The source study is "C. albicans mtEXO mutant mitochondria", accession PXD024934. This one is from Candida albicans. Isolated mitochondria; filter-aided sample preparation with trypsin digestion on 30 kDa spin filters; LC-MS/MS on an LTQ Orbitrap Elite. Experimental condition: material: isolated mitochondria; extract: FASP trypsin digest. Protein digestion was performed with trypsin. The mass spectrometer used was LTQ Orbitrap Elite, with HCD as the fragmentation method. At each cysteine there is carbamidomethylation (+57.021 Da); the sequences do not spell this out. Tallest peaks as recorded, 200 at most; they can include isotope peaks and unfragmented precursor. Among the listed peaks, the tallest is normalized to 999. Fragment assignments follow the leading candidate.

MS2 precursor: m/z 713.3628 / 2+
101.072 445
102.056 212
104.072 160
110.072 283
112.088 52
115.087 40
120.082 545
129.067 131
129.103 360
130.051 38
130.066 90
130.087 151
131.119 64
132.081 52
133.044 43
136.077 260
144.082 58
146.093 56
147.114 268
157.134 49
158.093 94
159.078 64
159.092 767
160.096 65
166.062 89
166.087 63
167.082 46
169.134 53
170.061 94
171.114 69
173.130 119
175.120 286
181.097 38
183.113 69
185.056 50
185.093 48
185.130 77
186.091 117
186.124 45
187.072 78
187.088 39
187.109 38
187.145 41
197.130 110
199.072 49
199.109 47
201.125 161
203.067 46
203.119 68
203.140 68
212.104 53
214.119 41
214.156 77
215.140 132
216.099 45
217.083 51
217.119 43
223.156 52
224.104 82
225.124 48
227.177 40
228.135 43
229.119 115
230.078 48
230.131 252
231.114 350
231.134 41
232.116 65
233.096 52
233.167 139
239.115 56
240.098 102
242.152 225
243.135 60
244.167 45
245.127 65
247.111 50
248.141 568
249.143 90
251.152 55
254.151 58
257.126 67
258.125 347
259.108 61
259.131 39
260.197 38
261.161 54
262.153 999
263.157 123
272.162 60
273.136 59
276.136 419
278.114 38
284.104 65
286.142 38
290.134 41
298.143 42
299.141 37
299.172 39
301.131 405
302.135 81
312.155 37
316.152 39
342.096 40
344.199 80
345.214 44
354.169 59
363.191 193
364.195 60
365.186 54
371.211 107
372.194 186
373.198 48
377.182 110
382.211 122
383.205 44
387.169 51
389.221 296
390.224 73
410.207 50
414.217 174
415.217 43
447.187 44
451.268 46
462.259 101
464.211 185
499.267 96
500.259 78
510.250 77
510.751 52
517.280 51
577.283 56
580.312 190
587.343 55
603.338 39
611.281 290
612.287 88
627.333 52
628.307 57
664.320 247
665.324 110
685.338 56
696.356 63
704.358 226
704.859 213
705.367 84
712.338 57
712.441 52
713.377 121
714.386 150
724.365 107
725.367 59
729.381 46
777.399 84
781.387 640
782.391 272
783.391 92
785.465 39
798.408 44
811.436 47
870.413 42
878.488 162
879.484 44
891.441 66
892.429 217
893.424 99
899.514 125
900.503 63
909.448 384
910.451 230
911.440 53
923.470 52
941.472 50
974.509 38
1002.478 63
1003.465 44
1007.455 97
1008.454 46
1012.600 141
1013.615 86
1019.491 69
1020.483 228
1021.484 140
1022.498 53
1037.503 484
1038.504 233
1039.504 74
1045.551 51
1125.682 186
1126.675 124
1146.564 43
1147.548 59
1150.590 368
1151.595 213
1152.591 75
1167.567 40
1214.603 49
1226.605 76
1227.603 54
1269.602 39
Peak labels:
y1 175.12
y2 262.15
y3 377.18
y4 464.21
y5 611.28
y6 724.37
y7 781.39
y8 909.45
y9 1037.50
y10 1150.59
b2 276.14
b3 389.22
b4 517.28
y1-NH3 158.09
y2-NH3 245.13
y4-NH3 447.19
y6-NH3++ 354.17
y8-H2O 891.44
y8-NH3 892.43
y9-H2O 1019.49
y9-NH3 1020.48
y9-H2O++ 510.25
b2-H2O 258.13
b2-NH3 259.11
b3-H2O 371.21
b3-NH3 372.19
b4-H2O 499.27
b5-H2O 627.33
b5-NH3 628.31
b6-NH3 685.34
b10-H2O 1146.56
b10-NH3 1147.55
a1 101.07
a2 248.14
parent-H2O++ 704.36
int GL 171.11
int SD-H2O 185.06
int SD 203.07
int IQ-CO 214.16
int FI-CO 233.17
int IQ 242.15
int QQ 257.13
int FI 261.16
int QGL 299.17
imm R-NH3 112.09
imm F 120.08
a2 isotope 249.14
b2-H2O isotope 259.13
y2 isotope 263.16
b3-NH3 isotope 373.20
b3 isotope 390.22
y9-H2O++ isotope 510.75
y5 isotope 612.29
parent-H2O++ isotope 704.86
parent-H2O++ 2nd isotope 705.37
y6 isotope 725.37
y7 isotope 782.39
y7 2nd isotope 783.39
y8 isotope 910.45
y9-NH3 isotope 1021.48
y9 isotope 1038.50
y9 2nd isotope 1039.50
y10 isotope 1151.60
y10 2nd isotope 1152.59
Putative peptide: QFIQQGLFSDSR
Match confidence: 99%
Modified residues: none | Formula: C63H96N18O20 | Theoretical neutral mass: 1424.7048 Da | Explained intensity: 48% | Cleavages seen: 10 of 11 | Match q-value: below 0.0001 | Protein: Mitochondrial import inner membrane translocase subunit TIM44 (TIM44, Q5A7M2) | Order taken from the database: Q1-F2